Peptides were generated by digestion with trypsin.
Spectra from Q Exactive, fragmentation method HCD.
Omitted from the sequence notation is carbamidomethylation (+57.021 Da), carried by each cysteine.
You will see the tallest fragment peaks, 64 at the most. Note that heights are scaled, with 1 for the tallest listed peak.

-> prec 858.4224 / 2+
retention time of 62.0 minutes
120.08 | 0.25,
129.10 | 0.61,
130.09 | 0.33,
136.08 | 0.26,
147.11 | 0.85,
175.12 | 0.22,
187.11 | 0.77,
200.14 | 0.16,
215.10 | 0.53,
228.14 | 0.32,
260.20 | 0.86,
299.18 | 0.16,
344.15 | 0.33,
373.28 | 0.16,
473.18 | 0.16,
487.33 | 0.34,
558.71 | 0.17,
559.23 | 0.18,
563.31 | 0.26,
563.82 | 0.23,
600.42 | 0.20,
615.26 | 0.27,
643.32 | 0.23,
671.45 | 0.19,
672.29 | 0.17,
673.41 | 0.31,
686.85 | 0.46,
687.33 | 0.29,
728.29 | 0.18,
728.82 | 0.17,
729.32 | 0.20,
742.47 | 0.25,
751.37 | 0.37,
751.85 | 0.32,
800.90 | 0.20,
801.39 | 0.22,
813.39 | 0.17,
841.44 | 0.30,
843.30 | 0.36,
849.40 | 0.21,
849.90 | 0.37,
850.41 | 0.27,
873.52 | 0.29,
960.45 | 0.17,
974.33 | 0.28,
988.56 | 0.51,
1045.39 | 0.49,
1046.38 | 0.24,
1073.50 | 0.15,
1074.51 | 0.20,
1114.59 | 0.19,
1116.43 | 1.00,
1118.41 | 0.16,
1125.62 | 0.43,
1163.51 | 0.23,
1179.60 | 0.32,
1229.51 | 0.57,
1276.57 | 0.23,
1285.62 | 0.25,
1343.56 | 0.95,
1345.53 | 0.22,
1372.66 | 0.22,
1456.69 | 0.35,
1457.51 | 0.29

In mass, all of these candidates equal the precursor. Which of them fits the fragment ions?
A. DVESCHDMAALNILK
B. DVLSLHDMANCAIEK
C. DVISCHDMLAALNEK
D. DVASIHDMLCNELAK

Pick A, DVESCHDMAALNILK. b and y ions matched in the spectrum: 26 for A, 4 for B, 4 for C and 4 for D.

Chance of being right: 0.99
Fragment ions:
147.11  y1
260.20  y2
373.28  y3
487.33  y4
600.42  y5
671.45  y6
873.52  y8
988.56  y9
1125.62  y10
563.31  y10²⁺
1285.62  y11
643.32  y11²⁺
1372.66  y12
686.85  y12²⁺
751.37  y13²⁺
800.90  y14²⁺
215.10  b2
344.15  b3
728.29  b6
843.30  b7
974.33  b8
1045.39  b9
1116.43  b10
558.71  b10²⁺
1229.51  b11
615.26  b11²⁺
1343.56  b12
672.29  b12²⁺
728.82  b13²⁺
129.10  y1-H2O
130.09  y1-NH3
187.11  a2
849.40  parent-H2O²⁺
849.90  parent-NH3²⁺
200.14  internal-LN-CO
228.14  internal-LN
299.18  internal-ALN
729.32  b13²⁺ iso1